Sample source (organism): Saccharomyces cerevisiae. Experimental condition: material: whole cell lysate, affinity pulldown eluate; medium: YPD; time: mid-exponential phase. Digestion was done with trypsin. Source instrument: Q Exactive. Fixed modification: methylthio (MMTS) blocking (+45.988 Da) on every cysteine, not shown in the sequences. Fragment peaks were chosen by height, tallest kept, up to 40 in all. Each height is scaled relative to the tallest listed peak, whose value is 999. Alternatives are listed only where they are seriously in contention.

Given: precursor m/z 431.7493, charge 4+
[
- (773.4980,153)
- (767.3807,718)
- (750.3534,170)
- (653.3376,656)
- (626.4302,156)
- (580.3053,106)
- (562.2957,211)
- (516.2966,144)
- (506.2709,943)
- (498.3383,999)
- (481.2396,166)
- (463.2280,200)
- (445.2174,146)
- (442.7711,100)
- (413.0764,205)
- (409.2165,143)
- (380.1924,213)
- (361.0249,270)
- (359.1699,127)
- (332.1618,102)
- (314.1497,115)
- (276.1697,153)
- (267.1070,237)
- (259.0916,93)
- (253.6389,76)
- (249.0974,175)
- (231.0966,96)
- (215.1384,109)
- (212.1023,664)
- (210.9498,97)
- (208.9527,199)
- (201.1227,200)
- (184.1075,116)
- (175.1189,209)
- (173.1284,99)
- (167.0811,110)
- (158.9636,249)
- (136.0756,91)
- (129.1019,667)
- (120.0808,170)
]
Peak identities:
- y1 +R, 175.12
- y4 +PII, 498.34
- y5 +K, 626.43
- y6 +F, 773.50
- y8(2+) +EE, 516.30
- b2 +EH, 267.11
- b3 +I, 380.19
- b4 +T, 481.24
- b5 +V, 580.31
- y7-H2O(2+), 442.77
- b2-H2O, 249.10
- b4-H2O, 463.23
- b5-H2O, 562.30
- b11-H2O(2+), 653.34
- Imm-F, 120.08
Best hit: EHITVLEEFKPIIR (99%)
Modifications: none
Elemental formula: C80H130N20O22
Theoretical neutral mass: 1722.9669 Da
Matched intensity: 40%
Bond coverage: 9 of 13
Protein: Conserved oligomeric Golgi complex subunit 6 (COG6, P53959)
Location: 210-223
Observed mass: 1722.968 Da